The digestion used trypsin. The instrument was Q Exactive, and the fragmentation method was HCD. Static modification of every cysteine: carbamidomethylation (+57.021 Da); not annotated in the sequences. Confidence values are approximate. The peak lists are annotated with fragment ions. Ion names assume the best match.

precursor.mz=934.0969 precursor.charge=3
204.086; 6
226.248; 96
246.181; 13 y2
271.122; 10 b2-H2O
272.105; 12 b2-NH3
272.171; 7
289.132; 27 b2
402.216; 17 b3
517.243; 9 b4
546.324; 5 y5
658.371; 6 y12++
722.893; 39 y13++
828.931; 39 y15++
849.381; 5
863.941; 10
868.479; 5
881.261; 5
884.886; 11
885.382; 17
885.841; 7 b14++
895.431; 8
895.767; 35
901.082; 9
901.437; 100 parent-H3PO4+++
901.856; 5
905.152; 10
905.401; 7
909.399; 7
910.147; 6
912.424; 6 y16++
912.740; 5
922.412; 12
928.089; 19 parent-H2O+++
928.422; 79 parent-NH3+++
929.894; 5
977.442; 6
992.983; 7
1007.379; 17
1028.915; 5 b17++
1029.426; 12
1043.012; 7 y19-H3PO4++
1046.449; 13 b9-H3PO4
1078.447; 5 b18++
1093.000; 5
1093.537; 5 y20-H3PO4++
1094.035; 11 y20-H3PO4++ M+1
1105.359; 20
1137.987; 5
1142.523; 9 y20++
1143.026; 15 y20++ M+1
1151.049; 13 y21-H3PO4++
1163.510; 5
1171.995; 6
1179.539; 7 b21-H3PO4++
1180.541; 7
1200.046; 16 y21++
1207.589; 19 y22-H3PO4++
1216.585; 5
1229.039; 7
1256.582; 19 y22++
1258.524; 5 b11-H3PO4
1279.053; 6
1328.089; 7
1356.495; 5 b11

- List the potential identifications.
  CKLDTTEES[Phospho]PDERENTAVVSNVVK, high, 95%

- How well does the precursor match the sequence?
  The theoretical m/z is 934.0951, which gives an error of +2.0 ppm.